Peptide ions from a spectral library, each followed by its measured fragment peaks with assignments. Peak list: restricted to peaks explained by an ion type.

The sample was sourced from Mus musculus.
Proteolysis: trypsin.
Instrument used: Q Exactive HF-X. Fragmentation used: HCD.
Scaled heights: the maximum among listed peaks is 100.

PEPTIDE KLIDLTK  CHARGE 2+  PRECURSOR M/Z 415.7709
"84.081","100" imm K-NH3
"129.102","96" y1-H2O
"86.097","54" imm L/I
"147.113","27" y1
"130.086","17" y1-NH3
"407.258","16" precursor-NH3 2+
"248.160","14" y2
"589.354","14" y5
"361.243","13" y3
"702.445","9" y6
"476.267","9" y4
"224.177","8" b2-H2O
"242.186","7" b2
"225.159","7" b2-NH3
Chance of being right: 99%